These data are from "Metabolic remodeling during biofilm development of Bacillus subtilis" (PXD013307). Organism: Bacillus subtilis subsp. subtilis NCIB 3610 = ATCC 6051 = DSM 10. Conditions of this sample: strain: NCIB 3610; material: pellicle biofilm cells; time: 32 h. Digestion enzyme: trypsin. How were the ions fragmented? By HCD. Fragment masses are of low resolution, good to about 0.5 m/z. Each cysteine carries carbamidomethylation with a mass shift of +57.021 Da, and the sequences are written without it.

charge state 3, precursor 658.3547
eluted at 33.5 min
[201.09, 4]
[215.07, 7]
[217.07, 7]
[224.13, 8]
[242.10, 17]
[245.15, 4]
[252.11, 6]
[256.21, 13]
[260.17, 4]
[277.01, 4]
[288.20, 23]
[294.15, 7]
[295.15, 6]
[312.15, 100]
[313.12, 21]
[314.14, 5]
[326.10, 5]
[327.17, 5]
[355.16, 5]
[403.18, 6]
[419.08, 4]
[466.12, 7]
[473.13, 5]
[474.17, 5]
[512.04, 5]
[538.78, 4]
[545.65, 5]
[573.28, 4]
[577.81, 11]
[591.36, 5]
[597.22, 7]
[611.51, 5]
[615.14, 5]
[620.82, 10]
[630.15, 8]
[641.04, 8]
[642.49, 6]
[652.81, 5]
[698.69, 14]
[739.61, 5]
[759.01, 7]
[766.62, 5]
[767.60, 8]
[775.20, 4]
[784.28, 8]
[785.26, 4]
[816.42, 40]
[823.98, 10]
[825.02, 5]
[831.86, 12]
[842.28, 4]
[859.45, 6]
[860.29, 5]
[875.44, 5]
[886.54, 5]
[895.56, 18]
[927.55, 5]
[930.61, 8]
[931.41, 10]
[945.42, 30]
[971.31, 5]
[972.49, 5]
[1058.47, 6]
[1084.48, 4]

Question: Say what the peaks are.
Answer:
y_2 +HR: 312.15
y_6: 784.28
y_9^2+ +NRV: 577.81
y_11^2+ +IE: 698.69
y_13^2+ +NH: 823.98
y_14^2+ +A: 859.45
y_16^2+ +AA: 930.61
y_16^3+: 620.82
b_3 +IAA: 256.21
b_4 +A: 327.17
b_15^2+: 831.86
y_2-H2O: 294.15
y_6 13C: 785.26

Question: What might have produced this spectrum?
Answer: IAAANHIENRVPFLDHR (99%)

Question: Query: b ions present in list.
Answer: b3, b4 and b15.

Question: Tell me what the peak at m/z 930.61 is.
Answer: The annotation at m/z 930.61 is y_16^2+, which stands for the last 16 residues (AAANHIENRVPFLDHR), charge 2+.

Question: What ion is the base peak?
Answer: Ion y_2 is the peak at m/z 312.15: the last 2 residues (HR), charge 1+.